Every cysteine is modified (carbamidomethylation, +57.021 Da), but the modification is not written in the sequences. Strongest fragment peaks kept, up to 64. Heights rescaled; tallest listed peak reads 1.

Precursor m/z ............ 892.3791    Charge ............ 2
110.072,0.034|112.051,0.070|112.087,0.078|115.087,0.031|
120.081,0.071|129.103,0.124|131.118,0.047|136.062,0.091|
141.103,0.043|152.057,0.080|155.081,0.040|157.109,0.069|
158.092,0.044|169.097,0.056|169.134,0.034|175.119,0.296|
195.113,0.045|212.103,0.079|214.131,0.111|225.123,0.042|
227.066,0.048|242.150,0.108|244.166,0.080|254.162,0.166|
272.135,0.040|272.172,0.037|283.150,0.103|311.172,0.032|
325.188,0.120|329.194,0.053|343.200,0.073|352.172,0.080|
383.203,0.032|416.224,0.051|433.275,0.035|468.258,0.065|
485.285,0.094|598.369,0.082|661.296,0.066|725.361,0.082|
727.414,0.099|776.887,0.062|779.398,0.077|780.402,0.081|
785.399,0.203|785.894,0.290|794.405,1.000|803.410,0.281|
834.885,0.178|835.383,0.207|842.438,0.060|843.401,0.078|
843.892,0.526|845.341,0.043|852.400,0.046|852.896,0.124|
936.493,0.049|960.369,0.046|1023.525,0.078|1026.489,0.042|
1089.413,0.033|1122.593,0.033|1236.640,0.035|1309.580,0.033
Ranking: {"RGS(ph)S(ph)NVSGVSSGFLNR": "99%"}
Calculated mass: 1782.7451 Da
Error: -0.8 ppm
Matched intensity: 18%
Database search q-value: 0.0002
Order not shown by the fragments: R1-G2, G8-V9, S10-N15
Identified fragments: imm R-NH3 = 112.087; imm F = 120.081; y1-H2O = 157.109; y1-NH3 = 158.092; y1 = 175.119; b2 = 214.131; y2-NH3 = 272.135; b3-H3PO4 = 283.150; y7 = 780.402; parent-H3PO4(2+) = 843.401; y9 = 936.493; y10 = 1023.525; y11 = 1122.593; y12 = 1236.640

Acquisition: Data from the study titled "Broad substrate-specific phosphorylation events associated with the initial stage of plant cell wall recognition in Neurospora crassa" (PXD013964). Sample species: Neurospora crassa. Sample conditions: strain: FGSC 2489; genotype: wild type; medium: Vogel's salts, pre-grown on 2% sucrose; treatment: D-glucose; dose: 2 mM; time: 2 minute; extract: IMAC phosphopeptide enrichment. The proteins were cleaved with trypsin. Run on Q Exactive.